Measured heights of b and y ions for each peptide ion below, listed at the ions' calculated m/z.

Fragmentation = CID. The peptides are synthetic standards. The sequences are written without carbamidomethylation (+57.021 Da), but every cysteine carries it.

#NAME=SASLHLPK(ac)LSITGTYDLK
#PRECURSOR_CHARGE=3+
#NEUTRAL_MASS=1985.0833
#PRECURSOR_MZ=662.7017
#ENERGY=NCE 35
m/z,Relative,ion
260.197,0.05,y2
375.224,0.03,y3
399.206,0.02,y7(2+)
438.751,0.14,b8(2+)
455.748,0.04,y8(2+)
495.293,0.20,b9(2+)
496.251,0.16,b5
499.264,0.08,y9(2+)
538.287,0.31,y4
555.806,0.05,y10(2+)
595.351,0.37,b11(2+)
609.336,0.05,b6
639.335,0.13,y5
640.858,0.07,y11(2+)
645.874,0.63,b12(2+)
674.385,0.04,b13(2+)
696.356,0.77,y6
706.388,0.02,b7
724.909,0.06,b14(2+)
745.927,0.01,y13(2+)
797.404,1.00,y7
806.441,0.09,b15(2+)
814.456,0.04,y14(2+)
863.954,0.07,b16(2+)
870.998,0.02,y15(2+)
876.494,0.06,b8
910.488,0.14,y8
914.514,0.08,y16(2+)
920.496,0.14,b17(2+)
950.033,0.02,y17(2+)
989.578,0.11,b9
997.520,0.17,y9
1076.610,0.04,b10
1110.604,0.04,y10
1189.694,0.02,b11

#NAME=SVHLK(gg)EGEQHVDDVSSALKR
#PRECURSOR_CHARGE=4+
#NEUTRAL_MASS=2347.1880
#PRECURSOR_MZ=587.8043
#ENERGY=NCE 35
m/z,Relative,ion
175.119,0.07,y1
187.108,0.04,b2
208.653,0.02,y3(2+)
221.138,0.01,y6(3+)
227.134,0.04,b5(3+)
244.171,0.05,y4(2+)
254.161,0.02,y7(3+)
270.149,0.01,b6(3+)
287.687,0.15,y5(2+)
289.156,0.01,b7(3+)
303.214,0.11,y2
324.167,0.23,b3
331.203,0.17,y6(2+)
332.170,0.04,b8(3+)
340.198,0.04,b5(2+)
363.868,0.01,y10(3+)
374.856,0.01,b9(3+)
380.737,0.33,y7(2+)
404.719,0.03,b6(2+)
409.554,0.17,y11(3+)
416.298,0.23,y3
420.542,0.03,b10(3+)
433.230,0.01,b7(2+)
437.251,0.15,b4
438.251,0.11,y8(2+)
452.241,0.09,y12(3+)
453.565,0.03,b11(3+)
487.335,0.30,y4
495.255,0.10,y13(3+)
495.764,0.19,y9(2+)
497.751,0.07,b8(2+)
514.262,0.48,y14(3+)
530.250,0.28,b13(3+)
545.299,0.41,y10(2+)
557.276,0.21,y15(3+)
561.781,0.11,b9(2+)
563.273,0.10,b14(3+)
574.367,0.84,y5
592.283,0.01,b15(3+)
613.828,0.22,y11(2+)
621.294,0.05,b16(3+)
630.310,0.18,b10(2+)
637.989,0.60,y16(3+)
644.973,0.09,b17(3+)
661.399,0.44,y6
675.684,1.00,y17(3+)
677.857,0.11,y12(2+)
679.389,0.23,b5
682.668,0.06,b18(3+)
721.370,0.93,y18(3+)
725.366,0.05,b19(3+)
737.358,0.11,b12(2+)
742.379,0.06,y13(2+)
754.393,0.04,y19(3+)
760.468,0.10,y7
770.889,0.13,y14(2+)
794.871,0.77,b13(2+)
808.431,0.16,b6
835.411,0.24,y15(2+)
844.405,0.22,b14(2+)
865.453,0.04,b7
875.495,0.04,y8
887.921,0.07,b15(2+)
931.437,0.07,b16(2+)
956.480,0.02,y16(2+)
966.956,0.06,b17(2+)
990.521,0.09,y9
994.495,0.09,b8
1013.022,0.02,y17(2+)
1023.498,0.04,b18(2+)
1089.590,0.01,y10
1122.554,0.03,b9

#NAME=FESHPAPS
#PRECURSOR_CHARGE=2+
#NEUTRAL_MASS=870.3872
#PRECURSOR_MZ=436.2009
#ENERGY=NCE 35
m/z,Relative,ion
203.103,0.78,y2
277.118,0.28,b2
335.153,0.04,b6(2+)
362.667,0.02,y7(2+)
364.150,0.03,b3
371.193,0.28,y4
383.680,0.19,b7(2+)
501.209,0.27,b4
508.251,0.02,y5
595.283,0.61,y6
598.262,0.02,b5
669.299,1.00,b6
724.326,0.06,y7

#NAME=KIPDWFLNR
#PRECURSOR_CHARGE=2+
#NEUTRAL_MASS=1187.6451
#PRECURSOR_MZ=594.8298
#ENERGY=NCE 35
m/z,Relative,ion
242.186,0.11,b2
402.246,0.02,y3
454.266,0.08,b4
474.240,0.36,y7(2+)
530.782,0.25,y8(2+)
549.314,0.04,y4
735.394,0.17,y5
850.421,0.02,y6
947.473,1.00,y7
1060.557,0.05,y8

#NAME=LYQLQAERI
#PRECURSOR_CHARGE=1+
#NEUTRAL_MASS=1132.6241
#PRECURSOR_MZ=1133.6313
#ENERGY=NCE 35
m/z,Relative,ion
405.213,0.03,b3
518.297,0.02,b4
616.341,0.02,y5
717.393,0.02,b6
729.425,0.02,y6
846.436,0.01,b7
857.484,0.01,y7
1002.537,0.11,b8
1020.547,1.00,y8

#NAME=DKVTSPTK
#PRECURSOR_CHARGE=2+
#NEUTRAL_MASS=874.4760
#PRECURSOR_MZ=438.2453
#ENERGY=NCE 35
m/z,Relative,ion
147.113,0.04,y1
244.129,0.23,b2
248.160,0.01,y2
267.150,0.03,y5(2+)
316.684,0.02,y6(2+)
343.198,0.26,b3
345.213,0.07,y3
365.193,0.02,b7(2+)
380.732,0.68,y7(2+)
432.245,0.37,y4
444.245,0.03,b4
531.277,0.06,b5
533.293,0.61,y5
628.330,0.02,b6
632.361,1.00,y6
729.378,0.07,b7